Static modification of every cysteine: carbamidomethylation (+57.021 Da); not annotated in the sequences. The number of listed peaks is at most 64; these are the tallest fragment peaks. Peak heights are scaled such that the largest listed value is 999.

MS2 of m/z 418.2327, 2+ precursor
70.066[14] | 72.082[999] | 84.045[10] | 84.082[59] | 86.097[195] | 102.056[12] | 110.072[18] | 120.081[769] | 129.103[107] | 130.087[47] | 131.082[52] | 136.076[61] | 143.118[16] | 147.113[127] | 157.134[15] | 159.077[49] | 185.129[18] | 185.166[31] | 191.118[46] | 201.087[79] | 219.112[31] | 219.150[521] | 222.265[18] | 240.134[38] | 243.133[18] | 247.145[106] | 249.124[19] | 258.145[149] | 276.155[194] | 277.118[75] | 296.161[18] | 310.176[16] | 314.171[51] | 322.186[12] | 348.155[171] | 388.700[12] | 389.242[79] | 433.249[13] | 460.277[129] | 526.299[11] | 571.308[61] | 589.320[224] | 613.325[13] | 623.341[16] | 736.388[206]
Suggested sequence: VFEAIEK, 0.99
Monoisotopic mass: 834.4487 Da | Source protein: Alpha-1,4 glucan phosphorylase (SMACR_09126, A0A8S8ZGG3) | Neutral mass: 834.451 Da | Stretches of unproven order: none
Annotation: 72.08 = Imm-V | 120.08 = Imm-F | 219.15 = a2 | 589.32 = y5 | 736.39 = y6 | 86.10 = Imm-L/I | 276.16 = y2 | 348.16 = int. FEA | 258.15 = y2-H2O | 460.28 = y4 | 147.11 = y1 | 129.10 = y1-H2O | 247.15 = b2 | 201.09 = int. EA | 389.24 = y3 | 277.12 = int. FE | 571.31 = y5-H2O | 84.08 = Imm-K-NH3 | 314.17 = int. EAI | 130.09 = y1-NH3 | 249.12 = int. FE-CO | 185.13 = int. AI | 243.13 = int. IE | 296.16 = int. EAI-H2O | 157.13 = int. AI-CO | 102.06 = Imm-E | 84.05 = Imm-E-H2O

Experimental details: The biological material was derived from Sordaria macrospora. Mycelium ground in liquid nitrogen, lysed, SDS-denatured; biotinylated proteins enriched on Strep-Tactin Sepharose, short SDS-PAGE, in-gel trypsin digest, C18 StageTips; nanoLC C18 50 cm, Q Exactive HF, HCD, label-free quantification (MaxQuant). Conditions of this sample: material: mycelium; medium: Sordaria Westergaard's medium with 50 nM biotin and 40 mg/L arginine; time: 4 days growth; treatment: biotin boost 10 µM, 30 min; extract: biotin affinity purification (Strep-Tactin). Proteins were proteolysed with trypsin. Instrument | Q Exactive HF. The software merged each recognised isotope cluster into one peak at charge 1.